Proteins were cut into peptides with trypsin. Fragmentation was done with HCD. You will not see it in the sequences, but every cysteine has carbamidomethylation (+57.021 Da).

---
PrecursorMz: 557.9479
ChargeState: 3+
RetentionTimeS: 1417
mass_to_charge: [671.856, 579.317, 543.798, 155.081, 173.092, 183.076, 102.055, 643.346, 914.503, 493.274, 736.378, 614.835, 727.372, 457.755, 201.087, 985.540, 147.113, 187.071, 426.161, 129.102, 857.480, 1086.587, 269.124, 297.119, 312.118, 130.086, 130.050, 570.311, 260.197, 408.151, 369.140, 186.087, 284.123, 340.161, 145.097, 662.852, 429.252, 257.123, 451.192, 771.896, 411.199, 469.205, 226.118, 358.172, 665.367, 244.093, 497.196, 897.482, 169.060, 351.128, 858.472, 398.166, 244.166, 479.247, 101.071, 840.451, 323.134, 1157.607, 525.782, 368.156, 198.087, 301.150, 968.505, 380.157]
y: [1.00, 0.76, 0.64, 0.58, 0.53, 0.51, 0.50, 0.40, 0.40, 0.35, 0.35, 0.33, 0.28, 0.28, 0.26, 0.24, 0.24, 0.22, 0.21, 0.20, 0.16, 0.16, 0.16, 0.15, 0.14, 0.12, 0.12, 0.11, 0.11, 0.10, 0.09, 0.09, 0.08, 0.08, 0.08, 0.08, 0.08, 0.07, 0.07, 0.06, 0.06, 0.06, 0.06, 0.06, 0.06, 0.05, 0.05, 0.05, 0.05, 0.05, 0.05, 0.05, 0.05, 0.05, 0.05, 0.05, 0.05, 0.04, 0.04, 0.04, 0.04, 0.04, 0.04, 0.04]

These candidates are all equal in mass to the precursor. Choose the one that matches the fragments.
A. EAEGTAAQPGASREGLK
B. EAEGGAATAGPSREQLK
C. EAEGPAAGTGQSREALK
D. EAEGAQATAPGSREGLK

The answer is B. Matched fragment ions of the b and y series: 9 for A, 16 for B, 7 for C and 11 for D.

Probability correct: 0.99
Peak labels:
- 101.071: immonium Q
- 102.055: a1
- 129.102: y1-18
- 130.086: y1-17
- 147.113: y1
- 155.081: int. GP
- 169.060: int. EG-18
- 173.092: a2
- 183.076: b2-18
- 186.087: int. GGA
- 187.071: int. EG
- 201.087: b2
- 226.118: int. AGP
- 244.093: int. EGG
- 257.123: int. GGAA
- 260.197: y2
- 301.150: int. GAAT
- 312.118: b3-18
- 369.140: b4-18
- 426.161: b5-18
- 457.755: y8^2
- 493.274: y9^2
- 497.196: b6-18
- 543.798: y10^2
- 570.311: y11-18^2
- 579.317: y11^2
- 614.835: y12^2
- 643.346: y13^2
- 662.852: y14-18^2
- 671.856: y14^2
- 727.372: y15-18^2
- 736.378: y15^2
- 771.896: y16^2
- 840.451: y7-17
- 857.480: y7
- 897.482: y8-17
- 914.503: y8
- 985.540: y9
- 1086.587: y10